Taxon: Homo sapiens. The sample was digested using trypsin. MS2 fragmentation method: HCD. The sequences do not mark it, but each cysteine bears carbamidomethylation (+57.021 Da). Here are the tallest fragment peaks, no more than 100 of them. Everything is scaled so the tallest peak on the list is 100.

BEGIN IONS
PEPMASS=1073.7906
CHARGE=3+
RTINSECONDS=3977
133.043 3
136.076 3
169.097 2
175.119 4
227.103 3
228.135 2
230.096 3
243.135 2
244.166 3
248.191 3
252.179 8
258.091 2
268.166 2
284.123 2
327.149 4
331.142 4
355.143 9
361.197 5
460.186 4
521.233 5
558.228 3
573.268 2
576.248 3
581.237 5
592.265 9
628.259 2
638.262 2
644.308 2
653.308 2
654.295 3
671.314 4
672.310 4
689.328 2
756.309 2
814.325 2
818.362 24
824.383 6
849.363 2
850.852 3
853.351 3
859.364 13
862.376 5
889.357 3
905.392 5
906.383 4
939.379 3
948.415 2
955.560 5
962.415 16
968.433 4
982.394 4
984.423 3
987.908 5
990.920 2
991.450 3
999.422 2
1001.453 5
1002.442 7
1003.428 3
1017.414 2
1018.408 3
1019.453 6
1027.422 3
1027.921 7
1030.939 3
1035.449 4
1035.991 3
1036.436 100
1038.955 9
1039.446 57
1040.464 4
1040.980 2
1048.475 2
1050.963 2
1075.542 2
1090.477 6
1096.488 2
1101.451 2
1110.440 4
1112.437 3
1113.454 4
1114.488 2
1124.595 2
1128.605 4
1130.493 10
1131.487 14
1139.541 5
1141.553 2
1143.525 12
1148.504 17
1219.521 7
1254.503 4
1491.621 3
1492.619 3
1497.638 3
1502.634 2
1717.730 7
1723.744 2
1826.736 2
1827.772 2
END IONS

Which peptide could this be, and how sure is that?
LNTCSICGLEPPCPEGSQEQGSPEACWR, 99%

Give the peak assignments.
m/z 133.043: immonium C(cam)
m/z 175.119: y(1)
m/z 227.103: EP internal
m/z 228.135: b(2)
m/z 230.096: PC-CO internal
m/z 243.135: LE internal
m/z 258.091: PC internal
m/z 284.123: PEG internal
m/z 331.142: ICG internal
m/z 355.143: PPC internal
m/z 361.197: y(2)
m/z 460.186: CGLE internal
m/z 521.233: y(3)
m/z 558.228: b(5)-H2O
m/z 576.248: b(5)
m/z 581.237: PPCPE internal
m/z 592.265: y(4)
m/z 628.259: PEGSQE internal
m/z 638.262: PPCPEG internal
m/z 671.314: b(6)-H2O
m/z 672.310: b(6)-NH3
m/z 689.328: b(6)
m/z 818.362: y(6)
m/z 849.363: b(7)
m/z 850.852: y(15)-NH3++
m/z 859.364: y(15)++
m/z 889.357: b(8)-NH3
m/z 905.392: y(7)
m/z 906.383: b(8)
m/z 939.379: y(16)++
m/z 962.415: y(8)
m/z 987.908: y(17)++
m/z 1001.453: b(9)-H2O
m/z 1002.442: b(9)-NH3
m/z 1019.453: b(9)
m/z 1027.422: y(18)-H2O++
m/z 1027.921: y(18)-NH3++
m/z 1036.436: y(18)++
m/z 1090.477: y(9)
m/z 1130.493: b(10)-H2O
m/z 1131.487: b(10)-NH3
m/z 1148.504: b(10)
m/z 1219.521: y(10)
m/z 1491.621: y(13)
m/z 1492.619: y(13) isotope
m/z 1502.634: b(13)
m/z 1717.730: y(15)

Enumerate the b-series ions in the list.
b2, b5, b6, b7, b8, b9, b10 and b13.

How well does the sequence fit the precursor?
Error in ppm: -0.8 (calculated m/z 1073.7915).

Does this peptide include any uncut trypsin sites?
Zero.

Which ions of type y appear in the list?
y1, y2, y3, y4, y6, y7, y8, y9, y10, y13, y15, y16, y17 and y18.